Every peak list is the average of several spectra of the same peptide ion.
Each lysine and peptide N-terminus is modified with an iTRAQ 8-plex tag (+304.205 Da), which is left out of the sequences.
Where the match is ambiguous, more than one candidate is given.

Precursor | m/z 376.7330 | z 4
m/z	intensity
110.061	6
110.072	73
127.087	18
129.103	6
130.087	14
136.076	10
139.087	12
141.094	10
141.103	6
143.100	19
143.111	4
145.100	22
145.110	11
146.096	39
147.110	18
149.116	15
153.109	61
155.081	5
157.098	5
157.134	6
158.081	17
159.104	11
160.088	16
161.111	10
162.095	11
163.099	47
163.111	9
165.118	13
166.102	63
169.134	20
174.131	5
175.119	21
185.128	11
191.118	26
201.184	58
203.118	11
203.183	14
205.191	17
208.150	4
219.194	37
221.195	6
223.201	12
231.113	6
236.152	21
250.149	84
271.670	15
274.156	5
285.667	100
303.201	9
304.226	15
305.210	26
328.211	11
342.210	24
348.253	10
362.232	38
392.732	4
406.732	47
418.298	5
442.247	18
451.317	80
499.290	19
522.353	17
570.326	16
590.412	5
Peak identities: 451.317 is y1 +K, 522.353 is y2 +A, 362.232 is b1 +G, 499.290 is b2 +H, 250.149 is b2 2+, 570.326 is b3 +A, 285.667 is b3 2+, 342.210 is b4 2+ +L, 406.732 is b5 2+ +E, 442.247 is b6 2+ +A, 110.072 is imm. H, 305.210 is whole tag
Interpretation: GHALEAVAK (99%)
Share of listed intensity explained: 39%
Bonds covered: 8 of 8
Protein match: Pyridoxal phosphate phosphatase YigL (yigL, P27848)
Organism: Escherichia coli
Residues the ladder does not order: none

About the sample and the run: The sample was prepared from Escherichia coli. Fragmentation: HCD.